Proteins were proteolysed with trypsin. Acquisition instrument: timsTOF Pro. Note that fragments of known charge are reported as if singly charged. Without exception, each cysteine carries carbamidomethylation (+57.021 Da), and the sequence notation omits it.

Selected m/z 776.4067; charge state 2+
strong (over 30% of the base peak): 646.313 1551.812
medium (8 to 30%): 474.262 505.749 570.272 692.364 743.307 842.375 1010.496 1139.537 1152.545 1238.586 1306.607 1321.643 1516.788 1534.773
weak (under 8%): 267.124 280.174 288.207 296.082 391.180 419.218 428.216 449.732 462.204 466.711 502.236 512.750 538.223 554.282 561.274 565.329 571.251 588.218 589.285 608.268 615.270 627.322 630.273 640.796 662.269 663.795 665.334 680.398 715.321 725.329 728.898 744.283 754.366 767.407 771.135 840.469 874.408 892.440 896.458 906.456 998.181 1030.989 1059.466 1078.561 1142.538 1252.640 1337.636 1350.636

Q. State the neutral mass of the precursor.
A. Neutral mass = 2 × (m/z − 1.00728) = 1550.799 Da.

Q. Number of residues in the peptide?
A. Its length is 14 residues.

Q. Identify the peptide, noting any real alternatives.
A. LSVIENHLGDLEGR 99%

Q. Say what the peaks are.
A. 1551.812 -> p, 646.313 -> y6, 1139.537 -> y10, 1010.496 -> y9, 570.272 -> y10++, 474.262 -> y4, 505.749 -> y9++, 896.458 -> y8, 767.407 -> p-H2O++, 561.274 -> y10-H2O++, 1078.561 -> b10, 589.285 -> y5, 1252.640 -> y11

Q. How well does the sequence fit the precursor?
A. Referenced to the computed m/z of 776.4099, the error is -4.1 ppm.